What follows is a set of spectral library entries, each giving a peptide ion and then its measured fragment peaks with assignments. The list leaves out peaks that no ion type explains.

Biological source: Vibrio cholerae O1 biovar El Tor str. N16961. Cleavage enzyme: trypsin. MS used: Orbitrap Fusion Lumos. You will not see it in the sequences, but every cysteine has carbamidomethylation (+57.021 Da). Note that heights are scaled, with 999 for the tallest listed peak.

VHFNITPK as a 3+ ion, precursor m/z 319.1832
101.107(38) imm. K
110.072(338) imm. H
120.081(236) imm. F
122.586(30) y2^2
129.102(351) y1-H2O
130.087(286) y1-NH3
147.113(476) y1
171.113(81) int. TP-CO
181.098(23) int. TP-H2O
187.144(38) int. IT-CO
199.108(48) int. TP
209.139(100) a2
215.138(19) int. IT
226.155(197) y2-H2O
227.139(25) y2-NH3
234.124(32) int. FN-CO
237.135(999) b2
244.166(878) y2
249.626(38) b4^2
257.139(68) int. HF-CO
262.118(44) int. FN
285.135(139) int. HF
327.203(30) y3-H2O
345.214(191) y3
366.193(34) b3-H2O
375.202(16) int. FNI
384.203(483) b3
399.178(228) int. HFN
470.251(95) a4
481.220(17) b4-NH3
498.246(429) b4
512.265(30) int. HFNI
583.334(41) a5
594.307(16) b5-NH3
611.329(34) b5
Estimated confidence: 0.99